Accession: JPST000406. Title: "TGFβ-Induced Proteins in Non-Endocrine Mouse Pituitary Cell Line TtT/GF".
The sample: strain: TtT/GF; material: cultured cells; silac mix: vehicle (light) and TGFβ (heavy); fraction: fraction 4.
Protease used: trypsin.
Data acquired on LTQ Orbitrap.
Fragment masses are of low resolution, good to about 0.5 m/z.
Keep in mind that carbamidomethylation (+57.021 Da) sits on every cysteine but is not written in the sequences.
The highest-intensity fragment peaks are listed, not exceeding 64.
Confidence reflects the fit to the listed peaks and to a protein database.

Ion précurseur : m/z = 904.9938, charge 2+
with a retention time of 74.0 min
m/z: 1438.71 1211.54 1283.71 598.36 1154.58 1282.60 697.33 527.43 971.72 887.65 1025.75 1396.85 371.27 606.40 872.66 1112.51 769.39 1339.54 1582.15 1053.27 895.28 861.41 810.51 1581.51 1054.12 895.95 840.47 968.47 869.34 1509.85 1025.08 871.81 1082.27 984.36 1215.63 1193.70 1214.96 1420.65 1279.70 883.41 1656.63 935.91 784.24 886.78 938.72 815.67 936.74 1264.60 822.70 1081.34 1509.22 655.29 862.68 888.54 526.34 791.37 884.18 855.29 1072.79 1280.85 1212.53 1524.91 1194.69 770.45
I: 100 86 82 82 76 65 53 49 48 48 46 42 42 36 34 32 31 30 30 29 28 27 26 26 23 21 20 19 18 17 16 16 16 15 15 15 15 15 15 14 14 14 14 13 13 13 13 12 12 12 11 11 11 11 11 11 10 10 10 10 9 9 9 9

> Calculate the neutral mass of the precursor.
Mass (neutral) 1807.973 Da, computed as (m/z − 1.00728) × 2.

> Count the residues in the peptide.
Residues: 18.

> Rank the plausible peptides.
VQGGALEESQLVAGVAFK(+6) - firm, 99%

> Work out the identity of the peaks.
371.27 y3; 527.43 y5; 598.36 y6; 697.33 y7; 810.51 y8; 938.72 y9; 1025.75 y10; 1154.58 y11; 1283.71 y12; 1396.85 y13; 1524.91 y15; 791.37 y16++; 526.34 b6; 655.29 b7; 784.24 b8; 1112.51 b11; 1211.54 b12; 1282.60 b13; 1339.54 b14; 1438.71 b15; 1509.85 b16; 1193.70 b12-H2O; 1264.60 b13-H2O; 1420.65 b15-H2O; 895.95 parent-H2O++; 1194.69 b12-H2O iso1; 1212.53 b12 iso1

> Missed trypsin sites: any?
None.

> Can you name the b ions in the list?
b6, b7, b8, b11, b12, b13, b14, b15 and b16.